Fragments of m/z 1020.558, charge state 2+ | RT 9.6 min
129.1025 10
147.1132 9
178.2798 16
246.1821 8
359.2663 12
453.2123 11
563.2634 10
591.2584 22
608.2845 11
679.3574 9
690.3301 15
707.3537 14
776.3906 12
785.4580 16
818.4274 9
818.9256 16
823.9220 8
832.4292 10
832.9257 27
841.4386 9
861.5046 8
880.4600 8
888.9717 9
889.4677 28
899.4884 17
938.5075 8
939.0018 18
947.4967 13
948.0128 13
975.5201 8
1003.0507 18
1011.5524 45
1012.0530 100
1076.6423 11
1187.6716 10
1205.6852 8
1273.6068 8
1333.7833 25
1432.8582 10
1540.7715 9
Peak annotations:
y1-H2O: 129.10
y1: 147.11
y2: 246.18
y3: 359.27
b4-H2O: 453.21
b5-NH3: 591.26
b5: 608.28
a6: 679.36
b6-NH3: 690.33
b6: 707.35
b15-NH3^2+: 776.39
y15^2+: 785.46
b7-NH3: 818.43
b16-H2O^2+: 832.43
b16-NH3^2+: 832.93
b16^2+: 841.44
y9: 861.50
b17-H2O^2+: 888.97
b17-NH3^2+: 889.47
b18-H2O^2+: 938.51
b18-NH3^2+: 939.00
y18-NH3^2+: 948.01
parent-H2O^2+: 1011.55
parent-NH3^2+: 1012.05
y11: 1076.64
y12-H2O: 1187.67
y12: 1205.69
y13: 1333.78
y14: 1432.86
Sequence: QNLDHVKESKTGSSGIIVK
Posterior probability: 0.99
Calculated mass: 2039.1011 Da; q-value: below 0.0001; Species: Mus musculus; Order taken from the database: Q1-D4, S9-K10, T11-I16

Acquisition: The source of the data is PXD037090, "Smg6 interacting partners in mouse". Species sampled: Mus musculus. Experimental condition: material: chromatoid body from testis; genotype: control (Smg6 floxed, Ngn3-Cre negative); extract: DDX4 immunoprecipitation (chromatoid body isolation). Proteolytic enzyme: trypsin. Spectra were recorded on LTQ Orbitrap Elite using HCD fragmentation.